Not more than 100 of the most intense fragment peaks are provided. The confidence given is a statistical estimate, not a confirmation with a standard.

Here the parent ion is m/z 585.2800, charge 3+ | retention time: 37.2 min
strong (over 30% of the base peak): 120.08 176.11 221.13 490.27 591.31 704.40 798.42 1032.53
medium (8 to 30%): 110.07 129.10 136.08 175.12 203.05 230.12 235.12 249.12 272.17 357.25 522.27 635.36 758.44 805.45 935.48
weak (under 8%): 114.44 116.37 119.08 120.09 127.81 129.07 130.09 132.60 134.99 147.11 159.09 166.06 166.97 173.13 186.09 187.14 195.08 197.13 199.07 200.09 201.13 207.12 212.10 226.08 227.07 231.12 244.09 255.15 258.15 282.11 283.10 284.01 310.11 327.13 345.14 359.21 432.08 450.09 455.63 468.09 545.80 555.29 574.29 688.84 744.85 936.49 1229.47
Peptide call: FTQ[+0.9840]DTQPHYIYSPR [more likely than not]; else FTQDTQPHYIYSPR as its M+1 isotope [less likely]; else FTQDTQ[+0.9840]PHYIYSPR [less likely]
Protein: Cytoplasmic dynein 1 heavy chain 1 (DYNC1H1, Q14204); Measured neutral mass: 1752.818 Da
Annotation, assuming the first:
imm H	110.07
imm F	120.08
imm Y	136.08
y1	175.12
internal PH-CO	207.12
internal TQ-H2O	212.10
a2	221.13
internal TQ	230.12
b2-H2O	231.12
internal PH	235.12
b2	249.12
y2-NH3	255.15
y2	272.17
internal DTQ-H2O	327.13
internal DTQ	345.14
y3	359.21
y4	522.27
y5	635.36
y11++	688.84
y12-NH3++	744.85
y6	798.42
y7	935.48
y8	1032.53

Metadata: Species sampled: Homo sapiens. Enzyme used for proteolysis: trypsin. How were the ions fragmented? By HCD.